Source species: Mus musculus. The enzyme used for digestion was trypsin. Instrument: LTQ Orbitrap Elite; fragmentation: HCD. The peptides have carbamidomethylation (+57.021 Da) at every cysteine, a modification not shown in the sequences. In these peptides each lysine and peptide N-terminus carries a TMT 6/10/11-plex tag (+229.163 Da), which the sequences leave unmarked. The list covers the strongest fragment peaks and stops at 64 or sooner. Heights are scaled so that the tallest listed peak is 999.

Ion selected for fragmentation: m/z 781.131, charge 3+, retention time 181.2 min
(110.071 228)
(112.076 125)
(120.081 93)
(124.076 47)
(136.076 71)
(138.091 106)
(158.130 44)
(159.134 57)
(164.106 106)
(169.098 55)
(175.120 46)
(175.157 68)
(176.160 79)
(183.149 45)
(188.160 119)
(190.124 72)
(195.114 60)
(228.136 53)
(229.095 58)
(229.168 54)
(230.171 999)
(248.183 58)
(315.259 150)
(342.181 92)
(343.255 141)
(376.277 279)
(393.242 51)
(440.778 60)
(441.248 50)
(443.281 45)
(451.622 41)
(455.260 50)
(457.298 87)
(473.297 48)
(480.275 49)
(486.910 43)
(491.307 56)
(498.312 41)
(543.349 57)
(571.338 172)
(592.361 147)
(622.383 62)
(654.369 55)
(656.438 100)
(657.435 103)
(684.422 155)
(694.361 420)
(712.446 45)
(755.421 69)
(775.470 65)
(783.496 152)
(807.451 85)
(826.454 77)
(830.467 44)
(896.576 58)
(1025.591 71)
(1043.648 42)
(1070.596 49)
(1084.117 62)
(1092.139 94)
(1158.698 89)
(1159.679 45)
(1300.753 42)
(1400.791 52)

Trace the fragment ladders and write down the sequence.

Since the precursor at m/z 781.131 has charge 3+, its neutral mass is 2340.371 Da.

The y series is read from the C-terminus and starts from water plus a proton (19.018):
y1 376.277: +357.259 = K(+229.16)
y2 491.307: +115.030 = D
y3 654.369: +163.062 = Y
y4 755.421: +101.052 = T
y5 826.454: +71.033 = A
From the final y ion to the full peptide (MH+): 1514.92 = an unresolved gap

b series, read from the N-terminus, starting from a proton (1.007):
b1 343.255: +342.248 = L/I with the terminal +229.16
b2 457.298: +114.043 = N
b3 571.338: +114.040 = N
b4 684.422: +113.084 = L/I
b5 783.496: +99.074 = V
b6 896.576: +113.080 = L/I
b7 1043.648: +147.072 = F

The complement of y 826.454 lies 472.28 from b 1043.648: perhaps D + K(+229.16) (order unknown)

Combined: LNNLVLF[gap 472.28]ATYDK. These steps give only the mass of each gap. Leu and Ile weigh the same, so both are written L.

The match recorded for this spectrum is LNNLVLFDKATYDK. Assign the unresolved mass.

DK[TMT6plex] accounts for the 472.28 gap (calc. 472.285).
The whole peptide comes to 2340.366 Da, against 2340.371 measured.

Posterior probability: 99%
Fragment matches: F immonium (120.081), Y immonium (136.076), whole tag (230.171), a1 (315.259), NNL internal (342.181), b1 (343.255), y1 (376.277), NNLV internal (441.248), b2 (457.298), y2-H2O (473.297), y2 (491.307), a3 (543.349), b3 (571.338), y6++ (592.361), y3 (654.369), b4 (684.422), y4 (755.421), b5 (783.496), y5 (826.454), b6 (896.576), b7 (1043.648)